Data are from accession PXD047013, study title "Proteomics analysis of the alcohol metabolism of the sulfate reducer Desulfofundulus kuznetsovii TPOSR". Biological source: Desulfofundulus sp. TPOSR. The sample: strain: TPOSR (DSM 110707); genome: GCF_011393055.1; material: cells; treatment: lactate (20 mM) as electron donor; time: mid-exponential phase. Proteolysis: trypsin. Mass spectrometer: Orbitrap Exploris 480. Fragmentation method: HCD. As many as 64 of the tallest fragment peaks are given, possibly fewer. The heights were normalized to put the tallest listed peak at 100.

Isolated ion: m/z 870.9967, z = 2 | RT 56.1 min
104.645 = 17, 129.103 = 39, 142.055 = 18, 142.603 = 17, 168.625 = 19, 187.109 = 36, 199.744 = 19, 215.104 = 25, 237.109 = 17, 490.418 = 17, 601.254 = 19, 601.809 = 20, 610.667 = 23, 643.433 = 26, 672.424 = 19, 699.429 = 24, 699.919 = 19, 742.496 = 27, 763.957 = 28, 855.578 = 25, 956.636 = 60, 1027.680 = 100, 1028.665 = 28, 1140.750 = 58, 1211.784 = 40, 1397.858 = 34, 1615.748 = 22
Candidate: DVEGEALATLVLNKLR
Estimated confidence: firm
Explained intensity: 63%
Cleavages seen: 9 of 15
Termini: one end was not made by the enzyme
Stretches of unproven order: D1-V2, G4-E5, L12-R16
Matched peaks:
| m/z | ion |
|---|---|
| 643.433 | y5 |
| 742.496 | y6 |
| 855.578 | y7 |
| 956.636 | y8 |
| 1027.680 | y9 |
| 1140.750 | y10 |
| 1211.784 | y11 |
| 1397.858 | y13 |
| 699.429 | y13++ |
| 763.957 | y14++ |
| 215.104 | b2 |
| 601.254 | b6 |
| 187.109 | a2 |